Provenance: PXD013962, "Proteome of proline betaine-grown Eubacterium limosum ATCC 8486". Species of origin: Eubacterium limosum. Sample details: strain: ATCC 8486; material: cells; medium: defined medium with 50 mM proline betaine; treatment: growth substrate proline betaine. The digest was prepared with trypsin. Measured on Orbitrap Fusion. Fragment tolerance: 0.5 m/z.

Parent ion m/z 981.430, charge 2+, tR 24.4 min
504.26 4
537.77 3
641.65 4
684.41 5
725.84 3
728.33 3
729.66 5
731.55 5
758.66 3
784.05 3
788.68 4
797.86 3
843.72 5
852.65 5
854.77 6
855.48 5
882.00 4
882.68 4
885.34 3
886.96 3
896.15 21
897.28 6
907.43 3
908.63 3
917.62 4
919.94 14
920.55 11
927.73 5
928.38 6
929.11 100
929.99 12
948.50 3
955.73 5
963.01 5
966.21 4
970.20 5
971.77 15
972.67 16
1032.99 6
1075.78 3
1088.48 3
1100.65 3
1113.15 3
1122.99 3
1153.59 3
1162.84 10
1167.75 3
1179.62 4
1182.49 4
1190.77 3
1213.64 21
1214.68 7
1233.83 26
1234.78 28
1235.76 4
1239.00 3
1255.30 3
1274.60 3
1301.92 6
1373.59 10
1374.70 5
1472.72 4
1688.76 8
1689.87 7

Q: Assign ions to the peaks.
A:
* 504.26 = y4
* 728.33 = y6 +SH
* 1213.64 = y11
* 1373.59 = y12 +C[Carbamidomethyl]
* 1472.72 = y13 +V
* 1688.76 = y15 or b15
* 972.67 = precursor-H2O++
* 1214.68 = y11 iso1
* 1374.70 = y12 iso1

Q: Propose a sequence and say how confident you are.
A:
* LC[Carbamidomethyl]SEVC[Carbamidomethyl]PMGSISHDDVR (0.99)